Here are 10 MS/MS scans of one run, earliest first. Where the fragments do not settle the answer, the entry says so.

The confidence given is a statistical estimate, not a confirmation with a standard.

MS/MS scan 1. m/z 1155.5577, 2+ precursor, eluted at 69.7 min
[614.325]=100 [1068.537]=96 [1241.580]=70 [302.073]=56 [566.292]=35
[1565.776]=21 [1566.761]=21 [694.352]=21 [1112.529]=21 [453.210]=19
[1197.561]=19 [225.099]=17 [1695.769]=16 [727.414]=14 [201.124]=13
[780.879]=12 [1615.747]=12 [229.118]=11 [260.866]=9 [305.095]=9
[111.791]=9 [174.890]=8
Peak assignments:
y6 614.325
y7 727.414
y10 1068.537
y11 1197.561
y15 1615.747
b2 225.099
b4 453.210
b5 566.292
b6 694.352
b10 1112.529
b11 1241.580
b15 1695.769
VE-CO internal 201.124
VE internal 229.118
Rank 1: HSVEIQSSMLEPDELPNAGQK selected as M+1 - 90%
Chemical formula: C97H157N27O36S
Explained intensity: 76%

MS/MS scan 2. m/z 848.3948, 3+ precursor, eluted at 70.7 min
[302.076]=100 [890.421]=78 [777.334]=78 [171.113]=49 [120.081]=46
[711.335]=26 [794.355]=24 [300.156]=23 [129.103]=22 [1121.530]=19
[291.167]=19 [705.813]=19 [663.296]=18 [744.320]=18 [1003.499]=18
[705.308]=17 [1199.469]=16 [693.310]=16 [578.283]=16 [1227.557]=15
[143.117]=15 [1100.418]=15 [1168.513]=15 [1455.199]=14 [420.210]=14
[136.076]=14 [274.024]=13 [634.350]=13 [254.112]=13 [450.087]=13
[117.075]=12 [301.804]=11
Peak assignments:
y3 291.167
y4 420.210
y6 663.296
y7 777.334
y8 890.421
y9 1003.499
y13^2 711.335
y1-H2O 129.103
imm(F) 120.081
Rank 1: EKAAELEDFSPSSM[+15.9949]IINNEESGK selected as M+2 - 90%
Chemical formula: C106H169N27O43S
Explained intensity: 40%

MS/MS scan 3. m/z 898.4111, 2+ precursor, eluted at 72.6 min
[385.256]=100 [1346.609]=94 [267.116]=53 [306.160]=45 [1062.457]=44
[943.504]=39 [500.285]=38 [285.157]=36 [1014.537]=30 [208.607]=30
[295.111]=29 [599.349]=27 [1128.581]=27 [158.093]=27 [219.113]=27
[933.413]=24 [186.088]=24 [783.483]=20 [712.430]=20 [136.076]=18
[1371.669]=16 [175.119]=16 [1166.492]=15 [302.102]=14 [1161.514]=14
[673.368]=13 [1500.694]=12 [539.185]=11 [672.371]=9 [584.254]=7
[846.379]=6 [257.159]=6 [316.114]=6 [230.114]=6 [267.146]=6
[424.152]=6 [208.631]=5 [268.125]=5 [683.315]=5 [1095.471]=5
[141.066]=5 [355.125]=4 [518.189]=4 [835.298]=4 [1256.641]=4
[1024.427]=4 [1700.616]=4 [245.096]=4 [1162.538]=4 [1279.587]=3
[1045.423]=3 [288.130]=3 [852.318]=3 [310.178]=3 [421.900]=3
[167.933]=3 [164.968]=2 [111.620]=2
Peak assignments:
y1 175.119
y3 385.256
y4 500.285
y5 599.349
y6 712.430
y8 943.504
y9 1014.537
y10 1128.581
y11 1256.641
y12 1371.669
y13 1500.694
b2 295.111
b3 424.152
b4 539.185
b7 852.318
y1-NH3 158.093
b7-NH3 835.298
a2 267.116
NA internal 186.088
imm(Y) 136.076
Rank 1: YMEDQNAC[+57.0215]AIVDPIR selected as M+1 - 99%
Chemical formula: C75H119N21O26S2
Explained intensity: 51%

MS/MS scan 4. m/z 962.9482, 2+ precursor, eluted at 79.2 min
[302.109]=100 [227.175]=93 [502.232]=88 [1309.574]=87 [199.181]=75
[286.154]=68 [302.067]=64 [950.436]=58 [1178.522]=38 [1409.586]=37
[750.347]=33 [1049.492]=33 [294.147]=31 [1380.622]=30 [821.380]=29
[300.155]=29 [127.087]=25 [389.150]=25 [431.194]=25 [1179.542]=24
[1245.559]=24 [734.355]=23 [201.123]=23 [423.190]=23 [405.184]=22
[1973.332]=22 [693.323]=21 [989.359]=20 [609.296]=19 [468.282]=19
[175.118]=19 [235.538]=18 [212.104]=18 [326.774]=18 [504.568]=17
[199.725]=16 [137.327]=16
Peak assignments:
y2 294.147
y3 423.190
y7 693.323
y8 750.347
y9 821.380
y11 1049.492
y13 1309.574
y14 1380.622
b2 227.175
y3-H2O 405.184
a2 199.181
LAD internal 300.155
ADMA internal 389.150
LADM internal 431.194
Rank 1: ILADMAMEVEAGGGGVEM[+15.9949]K selected as M+1 - 99%
Chemical formula: C79H134N20O29S3
Explained intensity: 42%

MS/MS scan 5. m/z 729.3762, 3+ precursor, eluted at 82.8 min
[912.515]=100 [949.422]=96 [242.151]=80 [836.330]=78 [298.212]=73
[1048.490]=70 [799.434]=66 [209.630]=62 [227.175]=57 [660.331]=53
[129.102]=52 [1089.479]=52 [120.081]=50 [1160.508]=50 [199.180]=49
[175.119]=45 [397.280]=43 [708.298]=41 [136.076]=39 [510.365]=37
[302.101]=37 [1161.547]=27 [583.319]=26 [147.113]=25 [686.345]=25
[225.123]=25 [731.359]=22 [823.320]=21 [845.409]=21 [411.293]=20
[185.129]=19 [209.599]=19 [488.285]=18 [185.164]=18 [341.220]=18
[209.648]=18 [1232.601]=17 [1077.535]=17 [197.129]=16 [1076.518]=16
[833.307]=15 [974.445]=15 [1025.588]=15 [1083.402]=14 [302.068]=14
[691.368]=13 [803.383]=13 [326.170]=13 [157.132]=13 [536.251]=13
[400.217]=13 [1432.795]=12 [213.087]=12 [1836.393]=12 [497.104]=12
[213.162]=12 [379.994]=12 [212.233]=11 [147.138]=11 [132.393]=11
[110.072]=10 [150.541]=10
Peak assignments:
y1 147.113
y5 488.285
y7 660.331
y8 731.359
y9 845.409
y10 974.445
y11 1089.479
y12 1160.508
b6 686.345
b7 799.434
b7^2 400.217
b8 912.515
b9 1025.588
y1-H2O 129.102
LLA internal 298.212
LLLA internal 411.293
Rank 1: SRAELELLLADENAGDGNGLK selected as M+1 - 99%
Chemical formula: C91H153N27O35
Explained intensity: 33%

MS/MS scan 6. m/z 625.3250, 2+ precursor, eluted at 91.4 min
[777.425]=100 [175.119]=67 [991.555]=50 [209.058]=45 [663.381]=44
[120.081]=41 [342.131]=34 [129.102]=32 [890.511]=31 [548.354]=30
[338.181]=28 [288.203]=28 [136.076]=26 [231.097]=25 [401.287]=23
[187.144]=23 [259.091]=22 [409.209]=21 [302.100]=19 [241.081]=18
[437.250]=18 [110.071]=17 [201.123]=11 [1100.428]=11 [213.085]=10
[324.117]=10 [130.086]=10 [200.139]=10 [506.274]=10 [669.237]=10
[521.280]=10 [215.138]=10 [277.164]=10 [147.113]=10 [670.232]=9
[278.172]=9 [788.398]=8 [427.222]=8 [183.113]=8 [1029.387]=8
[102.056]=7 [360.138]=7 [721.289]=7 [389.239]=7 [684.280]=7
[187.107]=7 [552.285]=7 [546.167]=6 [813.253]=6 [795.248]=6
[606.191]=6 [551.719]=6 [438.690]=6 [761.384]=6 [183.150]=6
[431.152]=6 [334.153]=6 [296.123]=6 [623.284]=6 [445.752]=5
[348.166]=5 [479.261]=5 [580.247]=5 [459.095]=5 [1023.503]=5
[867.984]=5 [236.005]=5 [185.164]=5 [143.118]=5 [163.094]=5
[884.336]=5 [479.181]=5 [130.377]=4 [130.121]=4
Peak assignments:
y1 175.119
y2 288.203
y3 401.287
y4 548.354
y5 663.381
y6 777.425
y7 890.511
y8 991.555
b2 259.091
b3 360.138
y9-NH3^2 552.285
b2-H2O 241.081
b3-H2O 342.131
b6-H2O 684.280
a1 102.056
a2 231.097
TL-CO internal 187.144
TL internal 215.138
imm(F) 120.081
Rank 1: EETLNDFLLR - 99%
Chemical formula: C55H88N14O19
Explained intensity: 52%

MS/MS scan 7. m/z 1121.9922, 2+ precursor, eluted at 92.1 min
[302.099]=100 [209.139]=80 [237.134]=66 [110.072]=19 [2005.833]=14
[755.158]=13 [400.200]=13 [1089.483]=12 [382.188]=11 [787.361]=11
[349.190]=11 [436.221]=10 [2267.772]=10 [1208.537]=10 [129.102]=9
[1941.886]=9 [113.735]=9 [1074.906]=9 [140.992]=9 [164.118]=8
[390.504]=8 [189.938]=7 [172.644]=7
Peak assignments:
y3 349.190
y4 436.221
y7 787.361
b2 237.134
b3 400.200
b10 1208.537
y1-H2O 129.102
b3-H2O 382.188
a2 209.139
imm(H) 110.072
Rank 1: HVYTNM[+15.9949]FDALMDSTYSAMK selected as M+2 - 85%; HVYTNMFDALM[+15.9949]DSTYSAMK selected as M+2 - 5%
Chemical formula: C97H145N23O32S3
Explained intensity: 53%

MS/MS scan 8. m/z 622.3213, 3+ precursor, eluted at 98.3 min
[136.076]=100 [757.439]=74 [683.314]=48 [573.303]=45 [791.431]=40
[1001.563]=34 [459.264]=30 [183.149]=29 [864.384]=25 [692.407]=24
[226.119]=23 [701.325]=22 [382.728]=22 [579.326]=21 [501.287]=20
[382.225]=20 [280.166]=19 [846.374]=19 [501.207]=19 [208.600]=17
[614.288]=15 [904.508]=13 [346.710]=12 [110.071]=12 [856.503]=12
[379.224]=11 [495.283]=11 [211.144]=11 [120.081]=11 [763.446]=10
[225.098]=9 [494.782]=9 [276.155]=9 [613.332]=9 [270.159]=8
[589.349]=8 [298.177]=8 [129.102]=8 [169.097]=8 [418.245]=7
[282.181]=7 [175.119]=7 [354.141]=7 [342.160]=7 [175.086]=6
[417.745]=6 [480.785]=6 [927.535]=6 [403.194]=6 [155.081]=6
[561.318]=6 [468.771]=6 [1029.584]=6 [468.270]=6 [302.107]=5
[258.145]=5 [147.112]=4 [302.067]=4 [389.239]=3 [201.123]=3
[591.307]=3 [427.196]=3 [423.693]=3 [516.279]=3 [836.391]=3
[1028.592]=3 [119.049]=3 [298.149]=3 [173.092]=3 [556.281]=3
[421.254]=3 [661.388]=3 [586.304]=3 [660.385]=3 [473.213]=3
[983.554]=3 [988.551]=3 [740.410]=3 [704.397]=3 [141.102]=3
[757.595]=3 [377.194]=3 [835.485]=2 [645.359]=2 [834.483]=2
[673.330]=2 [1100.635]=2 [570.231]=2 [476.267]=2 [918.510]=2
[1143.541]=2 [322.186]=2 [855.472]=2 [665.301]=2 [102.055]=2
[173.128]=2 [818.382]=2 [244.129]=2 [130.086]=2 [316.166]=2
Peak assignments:
y1 147.112
y2 276.155
y3 389.239
y4 591.307
y5 704.397
y6 791.431
y7 904.508
y8 1001.563
y8^2 501.287
b2 225.098
b3 354.141
b4 501.207
b5 614.288
b6 701.325
b7 864.384
y1-H2O 129.102
y1-NH3 130.086
y2-H2O 258.145
y4-H2O 573.303
y8-H2O 983.554
b6-H2O 683.314
b6-H2O^2 342.160
b7-H2O 846.374
b7-H2O^2 423.693
b10-H2O 1143.541
a4 473.213
a6 673.330
a7 836.391
IS-CO internal 173.128
PI-CO internal 183.149
IS internal 201.123
PI internal 211.144
PIS-H2O internal 280.166
PIS internal 298.177
LW[+15.9949] internal 316.166
SLW[+15.9949] internal 403.194
ISLW[+15.9949] internal 516.279
PISLW[+15.9949] internal 613.332
imm(E) 102.055
imm(H) 110.071
imm(F) 120.081
imm(Y) 136.076
Rank 1: HSEFISYPISLW[+15.9949]IEK - 90%
Chemical formula: C89H129N19O25
Explained intensity: 56%

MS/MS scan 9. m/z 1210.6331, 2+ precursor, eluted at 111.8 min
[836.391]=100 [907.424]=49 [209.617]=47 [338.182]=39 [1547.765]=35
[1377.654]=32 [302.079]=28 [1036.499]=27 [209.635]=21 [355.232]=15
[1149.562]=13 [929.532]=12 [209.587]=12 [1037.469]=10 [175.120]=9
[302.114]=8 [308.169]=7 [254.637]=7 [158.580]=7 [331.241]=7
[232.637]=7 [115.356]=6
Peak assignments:
y1 175.120
y2 338.182
y8 836.391
y9 907.424
y11 1149.562
y13 1377.654
y15 1547.765
b4 355.232
Rank 1: IIAGLGM[+15.9949]SLGIDILEAPGATGDYR selected as M+1 - 90%
Chemical formula: C106H175N27O35S
Explained intensity: 59%

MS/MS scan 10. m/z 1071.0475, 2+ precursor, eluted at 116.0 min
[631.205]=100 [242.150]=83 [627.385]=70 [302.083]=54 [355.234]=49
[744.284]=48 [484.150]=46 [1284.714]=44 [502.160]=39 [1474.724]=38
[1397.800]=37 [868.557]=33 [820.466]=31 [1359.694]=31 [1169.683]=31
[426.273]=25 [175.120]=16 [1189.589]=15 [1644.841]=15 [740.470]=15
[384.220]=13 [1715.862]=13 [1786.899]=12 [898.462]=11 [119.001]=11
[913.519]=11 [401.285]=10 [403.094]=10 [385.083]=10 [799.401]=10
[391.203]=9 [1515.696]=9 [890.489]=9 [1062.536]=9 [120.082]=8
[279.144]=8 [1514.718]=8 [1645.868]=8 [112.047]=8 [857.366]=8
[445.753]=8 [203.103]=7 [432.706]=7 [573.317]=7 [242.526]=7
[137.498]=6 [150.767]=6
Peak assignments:
y1 175.120
y3 401.285
y5 627.385
y6 740.470
y7 868.557
y10 1169.683
y11 1284.714
y12 1397.800
y14^2 820.466
y16^2 913.519
b4 403.094
b5 502.160
b6 631.205
b7 744.284
b8 857.366
b14 1514.718
b4-H2O 385.083
b5-H2O 484.150
parent-NH3^2 1062.536
Rank 1: C[+39.9949]GDSVELLDVSDKLPELIR - 70%

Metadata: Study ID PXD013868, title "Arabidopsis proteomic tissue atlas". Species of origin: Arabidopsis thaliana. Sample details: strain: Columbia-0; genotype: wild type. Enzyme: trypsin. The instrument was Q Exactive HF, and the fragmentation method was HCD.